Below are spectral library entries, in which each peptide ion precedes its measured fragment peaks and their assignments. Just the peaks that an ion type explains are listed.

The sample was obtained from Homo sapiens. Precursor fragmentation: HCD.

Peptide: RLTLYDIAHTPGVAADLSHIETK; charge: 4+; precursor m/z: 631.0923
<pre>
110.072 / 100 H immonium
946.538 / 52 b8
669.861 / 50 b12++
248.161 / 46 y2
592.825 / 45 b10++
762.414 / 44 b6
129.102 / 41 y1-H2O
669.357 / 40 y13++
626.840 / 40 precursor-NH3++++
714.379 / 40 y6
847.949 / 36 b16++
719.890 / 30 y14++
542.304 / 27 b9++
147.113 / 26 y1
627.089 / 26 precursor-NH3++++ M+1
626.590 / 24 precursor-H2O++++
719.396 / 24 b13++
130.087 / 22 y1-NH3
755.414 / 20 b14++ M+1
754.917 / 18 b14++
136.076 / 17 Y immonium
254.150 / 16 int. PGV
239.114 / 15 int. HT
875.497 / 15 b7
942.485 / 15 y8
215.138 / 14 int. LT
710.388 / 13 b13-H2O++
839.442 / 13 b16-NH3++
511.252 / 13 int. PGVAAD
490.289 / 13 y4
827.465 / 13 y7
</pre>
Confidence: 0.99

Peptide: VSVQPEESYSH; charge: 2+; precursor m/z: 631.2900
<pre>
848.349 / 100 y7
268.168 / 23 b3-H2O
228.136 / 22 int. VQ
187.109 / 21 b2
959.381 / 20 y8-NH3
479.702 / 14 y8-H2O++
424.680 / 11 y7++
243.111 / 11 y2
159.114 / 11 a2
315.170 / 9 int. SVQ
830.338 / 9 y7-H2O
493.209 / 9 y4
156.078 / 8 y1
622.257 / 8 y5
751.303 / 5 y6
356.148 / 5 int. PEE
406.174 / 4 y3
227.106 / 3 int. PE
693.281 / 3 int. PEESYS
1075.486 / 3 y9
443.180 / 2 int. PEES
209.094 / 2 int. PE-H2O
200.140 / 2 int. VQ-CO
</pre>
Confidence: 0.99

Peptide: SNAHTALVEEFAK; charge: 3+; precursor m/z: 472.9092
<pre>
623.303 / 100 y5
695.347 / 67 b7
582.263 / 53 b6
722.372 / 50 y6
494.262 / 36 y4
365.218 / 32 y3
564.249 / 31 b6-H2O
605.292 / 28 y5-H2O
218.150 / 26 y2
667.352 / 19 a7
147.113 / 18 y1
678.327 / 18 b7-NH3
677.334 / 18 b7-H2O
284.197 / 16 int. ALV
476.251 / 14 y4-H2O
259.091 / 13 int. EE
388.151 / 13 int. EEF-H2O
511.226 / 13 b5
1007.543 / 12 y9
209.104 / 11 int. AH
835.457 / 10 y7
201.124 / 10 y2-NH3
410.177 / 9 b4
406.160 / 9 int. EEF
906.489 / 8 y8
599.317 / 8 y11-H2O++
229.118 / 8 int. VE
794.415 / 8 b8
</pre>
Confidence: 0.99

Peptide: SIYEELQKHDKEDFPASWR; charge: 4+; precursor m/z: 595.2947
<pre>
173.129 / 100 a2
616.323 / 43 y5
726.683 / 39 y17+++
136.076 / 29 Y immonium
265.120 / 18 int. YE-CO
763.391 / 18 y6
308.665 / 17 y5++
201.124 / 16 b2
519.270 / 15 y4
293.115 / 14 int. YE
448.232 / 13 y3
943.469 / 12 y15++
422.158 / 8 int. YEE
878.421 / 8 y7
694.326 / 7 y11++
672.328 / 7 y16+++
175.120 / 6 y1
1007.464 / 6 y8
878.947 / 6 y14++
586.295 / 6 y14+++
1007.992 / 6 y16++
758.376 / 5 y12++
110.072 / 5 H immonium
629.313 / 4 y15+++
</pre>
Confidence: 0.99